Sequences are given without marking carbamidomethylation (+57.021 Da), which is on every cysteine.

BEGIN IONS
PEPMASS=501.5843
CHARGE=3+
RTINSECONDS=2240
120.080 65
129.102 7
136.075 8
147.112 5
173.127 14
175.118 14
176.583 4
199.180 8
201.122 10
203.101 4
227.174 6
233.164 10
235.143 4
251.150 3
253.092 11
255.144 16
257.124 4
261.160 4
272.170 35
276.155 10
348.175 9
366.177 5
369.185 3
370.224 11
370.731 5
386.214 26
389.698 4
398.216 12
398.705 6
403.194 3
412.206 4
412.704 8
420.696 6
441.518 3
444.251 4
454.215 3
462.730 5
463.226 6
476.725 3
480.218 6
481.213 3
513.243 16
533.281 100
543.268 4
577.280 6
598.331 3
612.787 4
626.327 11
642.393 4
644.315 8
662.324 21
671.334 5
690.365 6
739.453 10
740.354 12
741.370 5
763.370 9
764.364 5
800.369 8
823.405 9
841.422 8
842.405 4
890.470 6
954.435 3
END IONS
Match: FLHDLNTEFNPR, probability 99%
Mods: none; Monoisotopic mass: 1501.7314 Da; Precursor error: -0.2 ppm; Bonds covered: 10 of 11; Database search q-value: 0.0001; Protein: Bifunctional glyoxylate cycle protein (icl-1, Q10663); Residues whose order the peaks leave open: F1-L2
Fragment ions: y4 533.28, imm F 120.08, y2 272.17, y3 386.21, y5 662.32, y2-17 255.14, b4 513.24, y1 175.12, b3 398.22, internal-HD 253.09, a3 370.22, b5 626.33, a2 233.16, y6 763.37, b7-18 823.41, b7 841.42, y5-18 644.32, internal-HDLN 480.22, internal-LHD 366.18, b2 261.16, b7-18^2 412.21, y10-18^2 612.79, b4^2 257.12, y3-17 369.19, a5 598.33, b8-18^2 476.73, internal-LH 251.15

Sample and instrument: Sampled organism(s): Caenorhabditis elegans. Digested with trypsin. Fragmentation was carried out by HCD, with Orbitrap Exploris 480 as the instrument.